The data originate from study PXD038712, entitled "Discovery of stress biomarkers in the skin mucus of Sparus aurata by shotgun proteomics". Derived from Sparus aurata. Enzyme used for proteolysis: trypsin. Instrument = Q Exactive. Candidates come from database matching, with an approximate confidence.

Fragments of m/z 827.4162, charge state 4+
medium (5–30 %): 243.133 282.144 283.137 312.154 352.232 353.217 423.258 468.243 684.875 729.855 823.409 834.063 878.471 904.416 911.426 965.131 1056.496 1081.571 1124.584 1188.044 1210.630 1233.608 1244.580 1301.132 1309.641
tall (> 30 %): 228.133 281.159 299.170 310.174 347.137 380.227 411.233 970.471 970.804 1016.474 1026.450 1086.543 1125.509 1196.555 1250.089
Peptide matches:
* QVAVPQGKPIEQPQFSDSHFGNSEYLIYK, probability 90%
PTMs: none
Molecular formula: C151H224N38O46
Theoretical neutral mass: 3305.6357 Da
Precursor mass error: +0.0 ppm
Backbone bonds with an ion: 9 of 28
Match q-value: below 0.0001
Source protein: Poly [ADP-ribose] polymerase (PARP3, A0A671UE98)
Protein positions: 502-530
Organism: Sparus aurata
Order not shown by the fragments: Q1-V2, P5-K8, P9-Q12, P13-H19, G21-L26, Y28-K29
Matched peaks:
228.133	b(2)
281.159	b(3)-H2O
282.144	b(3)-NH3
283.137	internal PQG
299.170	b(3)
310.174	y(2)
380.227	b(4)-H2O
411.233	internal PQGK
423.258	y(3)
468.243	internal PIEQ
970.471	y(25)^3
970.804	y(25)^3+i
1016.474	y(17)^2
1086.543	y(9)
1233.608	y(10)
1250.089	y(21)^2
Looks chimeric with: TNMLAVDTMEQFQK (2+), giving b(3) 347.137, y(7) 911.426, y(8) 1026.450, y(10) 1196.555, y(11) 1309.641